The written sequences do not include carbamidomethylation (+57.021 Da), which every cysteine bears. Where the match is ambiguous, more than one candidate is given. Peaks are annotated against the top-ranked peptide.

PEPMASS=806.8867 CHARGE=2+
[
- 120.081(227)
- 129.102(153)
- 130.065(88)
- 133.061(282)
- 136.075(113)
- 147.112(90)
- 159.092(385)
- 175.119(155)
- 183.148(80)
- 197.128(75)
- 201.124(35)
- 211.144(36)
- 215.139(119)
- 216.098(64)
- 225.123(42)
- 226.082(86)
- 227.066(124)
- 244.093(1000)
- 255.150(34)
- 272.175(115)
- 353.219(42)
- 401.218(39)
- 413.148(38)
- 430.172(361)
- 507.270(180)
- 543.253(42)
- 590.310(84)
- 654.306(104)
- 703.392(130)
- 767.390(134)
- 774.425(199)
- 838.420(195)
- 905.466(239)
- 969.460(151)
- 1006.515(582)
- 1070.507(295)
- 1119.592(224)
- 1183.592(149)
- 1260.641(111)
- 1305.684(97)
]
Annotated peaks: {"175.119": "y1 +R", "507.270": "y5", "654.306": "y6 +M[+15.9949]", "767.390": "y7 +L", "838.420": "y8 +A", "969.460": "y9 +M", "1070.507": "y10 +T", "1183.592": "y11 +L", "244.093": "b2 +DQ", "430.172": "b3 +W", "543.253": "b4 +L", "703.392": "y7-CH4SO", "774.425": "y8-CH4SO", "905.466": "y9-CH4SO", "1006.515": "y10-CH4SO", "1119.592": "y11-CH4SO", "1305.684": "y12-CH4SO", "226.082": "b2-H2O", "227.066": "b2-NH3", "413.148": "b3-NH3", "216.098": "a2", "197.128": "int LT-H2O", "215.139": "int LT", "401.218": "int WLT", "120.081": "imm(F)", "159.092": "imm(W)"}
Peptide matches: {"DQWLTMALM[+15.9949]GGFAR": "99%"}
Modifications: oxidation on M9
Theoretical neutral mass: 1611.7538 Da
Intensity explained: 81%
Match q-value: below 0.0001
Precursor neutral mass: 1611.759 Da
Residues the ladder does not order: D1-Q2, G10-A13

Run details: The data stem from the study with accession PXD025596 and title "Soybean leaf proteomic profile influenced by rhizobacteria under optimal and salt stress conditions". organism=Glycine max. The sample: material: leaf; setting: growth chamber, vermiculite; time: 28 days after planting. The peptides come from proteins digested with trypsin. Instrument of acquisition: Q Exactive HF.